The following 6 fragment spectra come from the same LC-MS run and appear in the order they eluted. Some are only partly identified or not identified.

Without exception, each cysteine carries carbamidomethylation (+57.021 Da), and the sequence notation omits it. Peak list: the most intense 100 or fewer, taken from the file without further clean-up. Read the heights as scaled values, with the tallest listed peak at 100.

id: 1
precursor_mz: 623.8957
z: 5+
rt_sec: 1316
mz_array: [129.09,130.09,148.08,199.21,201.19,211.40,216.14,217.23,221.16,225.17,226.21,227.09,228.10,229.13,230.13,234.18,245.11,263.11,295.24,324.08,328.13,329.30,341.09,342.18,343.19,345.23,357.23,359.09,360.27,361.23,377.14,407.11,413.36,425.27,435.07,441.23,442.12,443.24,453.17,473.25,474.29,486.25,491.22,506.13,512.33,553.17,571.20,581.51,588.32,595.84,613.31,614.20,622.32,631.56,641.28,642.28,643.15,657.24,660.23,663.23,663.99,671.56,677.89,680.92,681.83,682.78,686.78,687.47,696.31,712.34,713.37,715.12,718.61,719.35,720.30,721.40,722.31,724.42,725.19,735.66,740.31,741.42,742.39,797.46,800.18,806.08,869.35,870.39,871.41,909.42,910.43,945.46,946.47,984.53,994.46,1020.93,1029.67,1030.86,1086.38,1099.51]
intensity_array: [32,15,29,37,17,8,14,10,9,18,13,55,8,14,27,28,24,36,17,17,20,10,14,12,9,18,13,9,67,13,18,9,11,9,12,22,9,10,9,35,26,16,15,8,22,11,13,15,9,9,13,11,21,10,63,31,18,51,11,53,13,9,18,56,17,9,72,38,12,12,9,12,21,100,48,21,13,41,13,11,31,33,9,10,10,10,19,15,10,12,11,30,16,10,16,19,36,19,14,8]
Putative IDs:
1. EDSKEAEKSGEATDGARPQALPEPMQESK (very strong, 99%)
Formula: C127H207N37O52S
Monoisotopic mass: 3114.4412 Da
Cleavages seen: 11 of 28
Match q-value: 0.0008
Neutral mass: 3114.442 Da
Labelled peaks: 719.35: y6, 686.78: b20³⁺, 360.27: y6²⁺, 227.09: b2-H2O, 663.23: b19³⁺, 720.30: y6 isotope, 724.42: b21³⁺, 1029.67: b20²⁺, 473.25: y8²⁺ or y4-H2O, 129.09: y1-H2O, 945.46: y8, 234.18: y2, 245.11: b2, 345.23: y3-H2O, 295.24: b5²⁺, 946.47: y8 isotope, 491.22: y4, 1086.38: b21²⁺, 660.23: b6, 443.24: b4-NH3, 631.56: b12²⁺, 595.84: b11²⁺

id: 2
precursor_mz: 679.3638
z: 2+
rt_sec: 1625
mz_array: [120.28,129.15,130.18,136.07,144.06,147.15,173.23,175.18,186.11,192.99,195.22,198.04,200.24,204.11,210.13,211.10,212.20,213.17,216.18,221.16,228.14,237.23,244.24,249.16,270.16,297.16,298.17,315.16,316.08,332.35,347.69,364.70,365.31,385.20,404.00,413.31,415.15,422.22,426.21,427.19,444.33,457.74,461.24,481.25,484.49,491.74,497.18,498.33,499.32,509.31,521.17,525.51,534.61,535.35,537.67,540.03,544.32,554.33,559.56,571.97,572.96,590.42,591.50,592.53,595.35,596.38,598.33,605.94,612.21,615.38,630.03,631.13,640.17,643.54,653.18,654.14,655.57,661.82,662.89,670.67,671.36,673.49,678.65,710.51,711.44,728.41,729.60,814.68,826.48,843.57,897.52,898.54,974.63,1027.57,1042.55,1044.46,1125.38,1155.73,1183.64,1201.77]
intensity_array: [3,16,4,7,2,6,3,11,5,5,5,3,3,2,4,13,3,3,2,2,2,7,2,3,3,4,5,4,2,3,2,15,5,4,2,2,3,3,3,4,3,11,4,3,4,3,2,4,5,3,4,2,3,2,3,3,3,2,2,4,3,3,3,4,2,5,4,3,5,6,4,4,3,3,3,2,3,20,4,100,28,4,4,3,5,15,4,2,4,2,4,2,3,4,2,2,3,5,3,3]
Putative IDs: none found
Neutral mass: 1356.713 Da

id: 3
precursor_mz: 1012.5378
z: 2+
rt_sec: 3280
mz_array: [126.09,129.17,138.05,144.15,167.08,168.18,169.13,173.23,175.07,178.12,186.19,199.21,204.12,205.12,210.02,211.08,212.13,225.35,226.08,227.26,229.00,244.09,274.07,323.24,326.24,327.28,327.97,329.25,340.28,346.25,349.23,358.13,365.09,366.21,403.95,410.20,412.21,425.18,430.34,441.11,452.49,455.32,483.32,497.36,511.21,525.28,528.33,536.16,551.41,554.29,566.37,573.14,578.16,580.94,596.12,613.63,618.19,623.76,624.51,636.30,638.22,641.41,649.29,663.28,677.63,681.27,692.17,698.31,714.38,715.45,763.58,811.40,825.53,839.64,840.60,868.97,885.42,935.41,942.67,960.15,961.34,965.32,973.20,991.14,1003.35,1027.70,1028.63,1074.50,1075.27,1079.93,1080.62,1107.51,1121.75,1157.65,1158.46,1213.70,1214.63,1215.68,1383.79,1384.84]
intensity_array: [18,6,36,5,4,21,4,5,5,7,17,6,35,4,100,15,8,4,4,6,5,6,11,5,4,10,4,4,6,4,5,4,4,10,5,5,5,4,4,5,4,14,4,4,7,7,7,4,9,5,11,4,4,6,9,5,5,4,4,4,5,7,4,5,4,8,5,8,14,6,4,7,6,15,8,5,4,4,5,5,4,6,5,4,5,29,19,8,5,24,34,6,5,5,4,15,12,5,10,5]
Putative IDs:
1. VVAGNSIGIGEPSEPSELLR (strong, 90%)
Formula: C87H146N24O31
Monoisotopic mass: 2023.0586 Da
Cleavages seen: 7 of 19
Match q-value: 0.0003
Neutral mass: 2023.061 Da
Labelled peaks: 1027.70: y9, 1028.63: y9 isotope, 1213.70: y11, 714.38: y6, 1214.63: y11 isotope, 1383.79: y13, 327.28: b4, 528.33: b6, 641.41: b7, 199.21: b2, 825.53: y7-H2O, 715.45: y6 isotope, 1384.84: y13 isotope, 624.51: b7-NH3

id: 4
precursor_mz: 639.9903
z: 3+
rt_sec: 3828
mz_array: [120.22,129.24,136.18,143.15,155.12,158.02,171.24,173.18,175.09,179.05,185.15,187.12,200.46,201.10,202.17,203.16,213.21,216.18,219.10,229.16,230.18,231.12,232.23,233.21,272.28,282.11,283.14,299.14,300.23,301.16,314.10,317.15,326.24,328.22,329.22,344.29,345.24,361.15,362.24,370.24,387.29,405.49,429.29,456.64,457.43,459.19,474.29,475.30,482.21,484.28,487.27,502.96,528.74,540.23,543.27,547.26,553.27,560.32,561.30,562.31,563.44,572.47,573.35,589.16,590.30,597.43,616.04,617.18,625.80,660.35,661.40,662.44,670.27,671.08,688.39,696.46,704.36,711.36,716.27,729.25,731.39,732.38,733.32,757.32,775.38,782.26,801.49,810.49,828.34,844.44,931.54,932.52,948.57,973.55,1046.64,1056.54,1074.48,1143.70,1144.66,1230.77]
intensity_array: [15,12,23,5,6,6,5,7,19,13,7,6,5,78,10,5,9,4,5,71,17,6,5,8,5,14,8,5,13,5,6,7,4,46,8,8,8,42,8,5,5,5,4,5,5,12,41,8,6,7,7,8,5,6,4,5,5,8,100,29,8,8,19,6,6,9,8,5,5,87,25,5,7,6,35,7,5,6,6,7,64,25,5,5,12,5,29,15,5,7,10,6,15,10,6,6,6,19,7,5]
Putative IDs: unidentified
Neutral mass: 1916.949 Da

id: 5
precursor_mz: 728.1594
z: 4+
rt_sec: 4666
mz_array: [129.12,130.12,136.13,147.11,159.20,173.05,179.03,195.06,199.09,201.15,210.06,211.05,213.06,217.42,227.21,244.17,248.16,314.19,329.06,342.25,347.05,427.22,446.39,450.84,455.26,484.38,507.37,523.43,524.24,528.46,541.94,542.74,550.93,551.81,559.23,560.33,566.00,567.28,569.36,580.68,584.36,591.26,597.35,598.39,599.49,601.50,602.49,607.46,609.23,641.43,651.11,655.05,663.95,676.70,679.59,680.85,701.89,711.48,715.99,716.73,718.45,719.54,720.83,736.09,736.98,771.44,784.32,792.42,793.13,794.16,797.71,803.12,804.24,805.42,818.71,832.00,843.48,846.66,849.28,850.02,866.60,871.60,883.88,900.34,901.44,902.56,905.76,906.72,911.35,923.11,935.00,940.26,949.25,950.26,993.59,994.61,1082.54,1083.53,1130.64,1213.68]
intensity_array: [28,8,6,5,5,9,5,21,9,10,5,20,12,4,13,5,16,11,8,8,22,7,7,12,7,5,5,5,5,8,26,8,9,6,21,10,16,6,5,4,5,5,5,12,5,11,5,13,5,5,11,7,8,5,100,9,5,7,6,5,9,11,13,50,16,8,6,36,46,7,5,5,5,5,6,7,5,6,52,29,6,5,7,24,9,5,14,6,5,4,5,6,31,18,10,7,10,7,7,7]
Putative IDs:
1. STKEIPDEISILLLGVAHFKGQWVTK (very strong, 99%)
Formula: C135H217N33O38
Monoisotopic mass: 2908.6062 Da
Cleavages seen: 17 of 25
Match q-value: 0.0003
Neutral mass: 2908.608 Da
Labelled peaks: 679.59: y12²⁺, 849.28: y15²⁺, 736.09: y13²⁺, 792.42: y14²⁺, 949.25: y17²⁺, 129.12: y1-H2O, 900.34: b8, 347.05: y3, 559.23: b5, 248.16: y2, 566.00: y9²⁺, 905.76: y16²⁺, 607.46: b11²⁺, 720.83: b13²⁺, 450.84: b8²⁺, 651.11: y11²⁺, 601.50: y10²⁺, 560.33: b5 isotope, 1082.54: b10-H2O, 993.59: y8, 901.44: b8 isotope, 550.93: b10²⁺, 718.45: y6, 663.95: b12²⁺, 329.06: y3-H2O or b6²⁺, 771.44: b7, 1213.68: b11, 994.61: y8 isotope, 1130.64: y9, 147.11: y1, 805.42: b15²⁺

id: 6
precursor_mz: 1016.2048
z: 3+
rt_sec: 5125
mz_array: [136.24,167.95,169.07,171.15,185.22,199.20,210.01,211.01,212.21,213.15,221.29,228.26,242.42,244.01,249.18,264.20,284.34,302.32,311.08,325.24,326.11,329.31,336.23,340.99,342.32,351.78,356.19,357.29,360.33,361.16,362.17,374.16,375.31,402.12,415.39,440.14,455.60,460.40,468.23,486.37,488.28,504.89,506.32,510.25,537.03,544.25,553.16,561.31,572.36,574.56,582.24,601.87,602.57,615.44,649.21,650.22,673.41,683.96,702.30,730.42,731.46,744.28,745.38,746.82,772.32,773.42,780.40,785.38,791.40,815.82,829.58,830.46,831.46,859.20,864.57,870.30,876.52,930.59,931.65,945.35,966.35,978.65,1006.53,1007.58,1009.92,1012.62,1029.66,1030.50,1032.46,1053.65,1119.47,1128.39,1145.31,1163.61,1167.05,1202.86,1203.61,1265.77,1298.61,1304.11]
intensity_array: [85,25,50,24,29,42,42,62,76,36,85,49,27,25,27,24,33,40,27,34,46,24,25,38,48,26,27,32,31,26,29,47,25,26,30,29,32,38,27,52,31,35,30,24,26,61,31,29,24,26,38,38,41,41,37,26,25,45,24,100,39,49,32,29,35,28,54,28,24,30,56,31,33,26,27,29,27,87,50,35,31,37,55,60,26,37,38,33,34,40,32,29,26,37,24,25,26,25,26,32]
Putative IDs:
1. VVESAYLNLSSEQNLIQEVTVGEGLNLK (very strong, 99%)
Formula: C133H220N34O47
Monoisotopic mass: 3045.5870 Da
Cleavages seen: 13 of 27
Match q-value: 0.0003
Neutral mass: 3045.593 Da
Labelled peaks: 730.42: y7, 930.59: y9, 136.24: imm Y, 544.25: y5, 829.58: y8, 486.37: b5, 931.65: y9 isotope, 374.16: y3, 199.20: b2, 731.46: y7 isotope, 1029.66: y10, 649.21: b6, 1163.61: b11, 945.35: b17²⁺, 830.46: y8 isotope, 415.39: b4 or y8²⁺, 468.23: b5-H2O, 356.19: y3-H2O, 876.52: b8, 1009.92: b18²⁺, 673.41: y6, 171.15: a2

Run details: This sample is of Homo sapiens origin. Sample conditions: material: cerebrospinal fluid; time: first demyelinating attack. Proteolytic enzyme: trypsin. Spectra from Orbitrap Fusion. Fragment masses are of low resolution, good to about 0.5 m/z.